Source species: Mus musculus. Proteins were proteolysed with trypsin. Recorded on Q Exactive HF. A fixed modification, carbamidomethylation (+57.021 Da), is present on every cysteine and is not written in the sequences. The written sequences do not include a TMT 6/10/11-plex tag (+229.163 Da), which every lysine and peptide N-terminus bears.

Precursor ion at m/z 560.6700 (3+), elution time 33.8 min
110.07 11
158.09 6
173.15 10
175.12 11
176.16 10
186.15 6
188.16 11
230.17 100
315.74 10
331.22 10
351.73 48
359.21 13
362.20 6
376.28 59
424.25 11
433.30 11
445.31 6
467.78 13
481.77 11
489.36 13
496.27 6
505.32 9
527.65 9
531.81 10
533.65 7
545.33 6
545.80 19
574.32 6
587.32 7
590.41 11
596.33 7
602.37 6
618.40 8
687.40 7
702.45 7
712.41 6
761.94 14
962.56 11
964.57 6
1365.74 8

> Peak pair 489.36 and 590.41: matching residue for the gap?
That is a gap of 101.05, so it matches threonine (T) (residue mass 101.05).

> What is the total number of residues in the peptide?
Peptide length = 8 residues.

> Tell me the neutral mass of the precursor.
The m/z less the proton mass (1.00728), all multiplied by 3, is 1678.988 Da.

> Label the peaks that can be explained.
376.28 is y1 +K; 489.36 is y2 +I; 590.41 is y3 +T; 481.77 is y6^2+ +DQE; 545.80 is b5^2+; 596.33 is b6^2+ +T; 587.32 is b6-H2O^2+; 230.17 is tag ion

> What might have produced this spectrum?
MKDQETIK - high; else EKM(+15.99)AQELK - very low
More than one sequence is compatible with the scan.

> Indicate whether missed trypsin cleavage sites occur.
1, C-terminal to K2.

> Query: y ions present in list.
y1, y2, y3 and y6.